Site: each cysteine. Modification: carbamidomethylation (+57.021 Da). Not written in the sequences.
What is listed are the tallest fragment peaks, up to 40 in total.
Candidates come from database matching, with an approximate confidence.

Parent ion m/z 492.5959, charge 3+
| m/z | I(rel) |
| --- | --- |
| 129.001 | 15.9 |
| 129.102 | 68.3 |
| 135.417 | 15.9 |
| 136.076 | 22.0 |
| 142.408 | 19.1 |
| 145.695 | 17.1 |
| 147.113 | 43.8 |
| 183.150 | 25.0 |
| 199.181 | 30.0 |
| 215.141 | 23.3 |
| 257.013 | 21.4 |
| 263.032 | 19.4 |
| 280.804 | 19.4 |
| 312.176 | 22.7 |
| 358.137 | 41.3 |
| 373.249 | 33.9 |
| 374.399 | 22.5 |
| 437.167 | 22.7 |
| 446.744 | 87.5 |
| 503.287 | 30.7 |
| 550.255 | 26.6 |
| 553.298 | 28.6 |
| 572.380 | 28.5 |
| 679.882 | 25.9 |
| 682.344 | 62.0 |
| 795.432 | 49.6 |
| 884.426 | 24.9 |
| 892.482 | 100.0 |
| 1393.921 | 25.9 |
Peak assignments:
129.102: y1-H2O
136.076: Imm-Y
147.113: y1
358.137: b4
446.744: y7++
503.287: y8++
553.298: y4
682.344: y5
795.432: y6
892.482: y7
Putative IDs:
#1 NGGEILPLEDYKK, 0.99
Theoretical neutral mass: 1474.7668 Da | Mass error: -0.6 ppm | Intensity explained: 55% | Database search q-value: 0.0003 | Protein: Uncharacterized protein (PBANKA_0518300, A0A509AJ20) | Taxon: Plasmodium berghei | Order not fixed by the main ion series: N1-E4, D10-K12

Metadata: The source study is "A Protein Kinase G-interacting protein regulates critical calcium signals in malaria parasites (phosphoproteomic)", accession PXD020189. Organism(s): Plasmodium berghei ANKA. Sample details: strain: ANKA. Proteins were subjected to digestion with trypsin. The measurements were made on Orbitrap Fusion Lumos.